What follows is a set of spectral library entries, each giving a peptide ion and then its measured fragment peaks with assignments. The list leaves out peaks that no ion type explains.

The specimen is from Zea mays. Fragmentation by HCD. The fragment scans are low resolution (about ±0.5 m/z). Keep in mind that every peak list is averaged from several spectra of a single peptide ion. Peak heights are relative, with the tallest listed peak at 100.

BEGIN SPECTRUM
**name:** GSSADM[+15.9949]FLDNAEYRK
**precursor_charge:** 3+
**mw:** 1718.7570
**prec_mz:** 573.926
#,m/z (Th),rel_int,annotation
1,129.11,42,y1-H2O
2,136.13,22,Imm-Y
3,147.15,29,y1
4,214.13,27,b3-H2O
5,303.28,38,y2 or b4
6,448.40,26,y7 2+ or y3-H2O
7,466.30,54,y3
8,565.42,33,b6
9,578.46,65,y9 2+
10,595.30,48,y4
11,652.21,42,y10 2+
12,666.53,34,y5
13,709.41,77,y11 2+ or b13 2+
14,745.04,50,y12 2+
15,763.41,20,y6-NH3
16,780.44,84,y6
17,781.43,30,y6 M+1
18,788.60,36,y13 2+
19,878.41,23,y7-NH3
20,895.59,100,y7
21,896.61,28,y7 M+1
22,1008.53,63,y8
23,1155.64,52,y9
24,1156.56,25,y9 M+1
END SPECTRUM
Probability correct: 0.99

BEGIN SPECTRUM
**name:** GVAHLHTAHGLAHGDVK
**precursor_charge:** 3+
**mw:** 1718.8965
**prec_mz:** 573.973
#,m/z (Th),rel_int,annotation
1,130.20,19,y1-NH3
2,147.17,61,y1
3,157.11,26,b2
4,228.25,20,b3
5,246.26,100,y2
6,365.27,38,b4
7,385.46,18,b8-H2O 2+
8,418.38,29,y4
9,460.35,18,b5-H2O
10,462.97,25,b9 2+
11,467.42,36,y9 2+
12,478.10,83,b5
13,491.51,30,b10 2+
14,492.49,52,b15 3+
15,555.47,37,y5
16,568.11,25,precursor-H2O 3+
17,615.39,24,b6
18,622.09,32,y12 2+
19,626.42,29,y6
20,678.63,28,y13 2+
21,738.11,86,b15 2+
22,747.14,23,y14 2+
23,782.72,32,y15 2+
24,787.59,45,b8 or b16 2+
25,796.59,54,y8
26,797.66,21,y8 M+1
END SPECTRUM
Probability correct: 0.99

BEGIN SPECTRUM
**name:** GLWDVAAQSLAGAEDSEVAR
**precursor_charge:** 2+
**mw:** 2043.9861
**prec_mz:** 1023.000
#,m/z (Th),rel_int,annotation
1,159.09,40,Imm-W
2,175.15,34,y1
3,345.35,23,y3
4,357.28,21,b3
5,472.30,38,b4
6,543.35,25,a5 or y5-H2O
7,561.36,68,y5
8,571.41,19,b5
9,614.44,25,a6
10,642.50,25,b6
11,676.51,25,y6
12,695.48,18,b7-H2O
13,713.56,24,b7
14,805.48,28,y7
15,933.54,100,y9
16,934.52,26,y9 M+1
17,1004.53,85,y10
18,1005.54,35,y10 M+1
19,1014.19,35,precursor-H2O 2+
20,1117.60,43,y11
21,1118.56,19,y11 M+1
22,1204.61,94,y12
23,1205.68,32,y12 M+1
24,1315.69,22,y13-NH3
25,1332.67,43,y13
26,1333.65,26,y13 M+1
27,1403.81,72,y14
28,1404.81,26,y14 M+1
29,1474.81,82,y15
30,1475.88,31,y15 M+1
END SPECTRUM
Probability correct: 0.99